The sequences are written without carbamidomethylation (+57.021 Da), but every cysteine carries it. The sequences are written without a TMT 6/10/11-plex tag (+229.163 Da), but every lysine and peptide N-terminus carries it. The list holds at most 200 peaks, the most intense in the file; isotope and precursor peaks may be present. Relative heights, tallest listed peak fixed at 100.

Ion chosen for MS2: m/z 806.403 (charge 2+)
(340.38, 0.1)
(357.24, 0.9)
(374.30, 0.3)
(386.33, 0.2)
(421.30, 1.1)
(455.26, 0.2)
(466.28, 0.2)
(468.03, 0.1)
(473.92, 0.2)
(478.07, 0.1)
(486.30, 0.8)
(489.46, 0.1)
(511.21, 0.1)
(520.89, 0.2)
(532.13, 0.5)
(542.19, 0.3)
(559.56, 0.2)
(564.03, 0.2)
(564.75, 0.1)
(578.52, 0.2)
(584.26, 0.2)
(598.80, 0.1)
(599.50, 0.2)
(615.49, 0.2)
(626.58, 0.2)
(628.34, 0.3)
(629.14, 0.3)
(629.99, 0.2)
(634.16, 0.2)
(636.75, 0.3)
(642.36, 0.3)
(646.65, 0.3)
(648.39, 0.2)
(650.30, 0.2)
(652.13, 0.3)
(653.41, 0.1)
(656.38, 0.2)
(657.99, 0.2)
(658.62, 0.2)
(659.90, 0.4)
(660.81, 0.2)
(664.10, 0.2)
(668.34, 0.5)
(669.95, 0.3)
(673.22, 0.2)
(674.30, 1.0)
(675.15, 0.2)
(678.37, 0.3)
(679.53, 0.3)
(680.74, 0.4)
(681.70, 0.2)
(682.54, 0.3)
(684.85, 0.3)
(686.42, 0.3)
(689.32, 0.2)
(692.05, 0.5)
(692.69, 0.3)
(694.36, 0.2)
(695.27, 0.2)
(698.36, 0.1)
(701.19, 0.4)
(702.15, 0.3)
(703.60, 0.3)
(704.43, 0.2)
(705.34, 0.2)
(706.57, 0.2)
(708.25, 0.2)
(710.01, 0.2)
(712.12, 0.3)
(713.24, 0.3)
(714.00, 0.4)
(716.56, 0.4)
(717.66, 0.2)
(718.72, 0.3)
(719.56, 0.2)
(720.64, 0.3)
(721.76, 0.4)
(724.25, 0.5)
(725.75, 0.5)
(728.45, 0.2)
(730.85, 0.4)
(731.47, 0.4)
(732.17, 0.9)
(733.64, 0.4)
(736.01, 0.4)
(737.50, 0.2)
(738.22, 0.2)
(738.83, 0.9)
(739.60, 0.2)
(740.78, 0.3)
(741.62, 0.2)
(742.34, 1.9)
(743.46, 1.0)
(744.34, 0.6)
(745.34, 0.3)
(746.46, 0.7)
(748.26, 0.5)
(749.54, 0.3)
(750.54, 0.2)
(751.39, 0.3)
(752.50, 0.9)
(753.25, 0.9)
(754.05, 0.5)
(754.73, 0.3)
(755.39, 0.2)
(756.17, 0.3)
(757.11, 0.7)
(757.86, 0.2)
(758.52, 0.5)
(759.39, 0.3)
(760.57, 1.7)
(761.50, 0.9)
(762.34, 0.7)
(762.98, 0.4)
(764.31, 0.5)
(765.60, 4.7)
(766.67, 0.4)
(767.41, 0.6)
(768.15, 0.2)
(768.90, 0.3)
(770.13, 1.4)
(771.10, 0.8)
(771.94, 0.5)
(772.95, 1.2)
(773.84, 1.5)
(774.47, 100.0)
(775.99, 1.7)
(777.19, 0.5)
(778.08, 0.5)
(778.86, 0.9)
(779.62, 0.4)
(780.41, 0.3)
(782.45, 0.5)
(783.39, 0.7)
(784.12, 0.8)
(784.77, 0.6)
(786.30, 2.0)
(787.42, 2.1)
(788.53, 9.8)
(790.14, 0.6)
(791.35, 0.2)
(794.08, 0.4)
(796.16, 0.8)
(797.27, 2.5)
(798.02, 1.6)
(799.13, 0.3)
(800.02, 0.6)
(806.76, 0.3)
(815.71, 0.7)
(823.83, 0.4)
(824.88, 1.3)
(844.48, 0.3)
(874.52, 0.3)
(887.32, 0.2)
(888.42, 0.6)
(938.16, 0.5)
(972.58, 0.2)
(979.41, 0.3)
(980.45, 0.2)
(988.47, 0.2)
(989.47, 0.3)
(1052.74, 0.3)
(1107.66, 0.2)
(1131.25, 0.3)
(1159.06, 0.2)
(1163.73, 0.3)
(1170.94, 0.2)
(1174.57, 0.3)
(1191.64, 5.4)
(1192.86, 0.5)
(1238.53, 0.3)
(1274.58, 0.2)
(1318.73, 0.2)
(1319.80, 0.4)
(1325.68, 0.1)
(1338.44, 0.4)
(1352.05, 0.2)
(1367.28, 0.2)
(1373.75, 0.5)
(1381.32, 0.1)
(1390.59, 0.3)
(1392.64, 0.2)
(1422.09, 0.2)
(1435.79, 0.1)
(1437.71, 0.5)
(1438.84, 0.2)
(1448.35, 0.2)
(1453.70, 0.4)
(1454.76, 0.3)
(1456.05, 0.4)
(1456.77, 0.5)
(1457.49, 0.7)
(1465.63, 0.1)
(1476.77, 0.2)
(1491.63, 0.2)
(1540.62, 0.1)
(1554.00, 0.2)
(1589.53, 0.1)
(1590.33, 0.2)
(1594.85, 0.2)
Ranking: no peptide assigned
Neutral mass: 1610.791 Da

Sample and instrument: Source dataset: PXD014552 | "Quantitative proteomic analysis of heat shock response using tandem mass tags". Species: Saccharomyces cerevisiae. Yeast proteome changes during the heat shock response were quantified with TMT 2-plex labelling to assess the precision of peptide-level quantitation using multinotch MS3. Each labelled mix combines two conditions, was fractionated by basic-pH reversed-phase chromatography, and was analysed as a series of fractions; three such experiments were run. Reduction (TCEP), alkylation (iodoacetamide), chloroform-methanol cleanup, trypsin digestion, Sep-Pak desalting, TMT 2-plex labelling, basic-pH C18 fractionation into super-fractions, nano-LC C18 on Orbitrap Fusion/Lumos with CID MS2 ion trap and SPS-HCD MS3 (multinotch). Experimental condition: run type: fraction series; method: TMT 2-plex, multinotch SPS-MS3, Orbitrap Fusion; fraction: fraction 19. MS2 resolution: low (0.5 m/z tolerance).